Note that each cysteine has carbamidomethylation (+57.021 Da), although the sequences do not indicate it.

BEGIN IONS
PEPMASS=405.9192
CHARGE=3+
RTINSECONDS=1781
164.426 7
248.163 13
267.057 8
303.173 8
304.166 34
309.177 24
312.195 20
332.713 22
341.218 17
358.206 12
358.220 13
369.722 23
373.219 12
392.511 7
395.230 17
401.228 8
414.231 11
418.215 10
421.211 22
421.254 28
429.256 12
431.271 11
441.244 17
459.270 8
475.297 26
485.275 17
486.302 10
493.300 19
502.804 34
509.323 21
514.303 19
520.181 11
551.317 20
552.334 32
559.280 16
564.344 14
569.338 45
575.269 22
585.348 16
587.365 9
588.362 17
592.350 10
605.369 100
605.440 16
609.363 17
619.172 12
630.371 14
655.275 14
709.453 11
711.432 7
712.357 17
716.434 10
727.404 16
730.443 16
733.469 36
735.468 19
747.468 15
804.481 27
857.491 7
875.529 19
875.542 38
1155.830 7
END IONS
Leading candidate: IVQAAKPLFTK 99%
PTMs: none; Chemical formula: C58H98N14O14; Theoretical neutral mass: 1214.7387 Da; Mass error: -2.4 ppm; Matched intensity: 21%; From protein: Outer membrane protein assembly factor BamD (bamD, A0A3M7TGE9); Protein positions: 684-694; Observed mass: 1214.736 Da
Peak labels:
- y2, 248.163
- y3, 395.230
- y5, 605.369
- y6, 733.469
- y8, 875.529
- b3, 341.218
- y5-H2O, 587.365
- y6-NH3, 716.434
- y9-H2O^2, 493.300

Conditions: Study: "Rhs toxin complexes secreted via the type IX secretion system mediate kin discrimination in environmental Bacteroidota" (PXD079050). The sample was sourced from Chryseobacterium nematophagum. Experimental condition: material: culture supernatant (secreted proteins); genotype: wild type; time: overnight culture; extract: TCA precipitation. Peptides were produced with trypsin as the protease. MS instrument: timsTOF HT.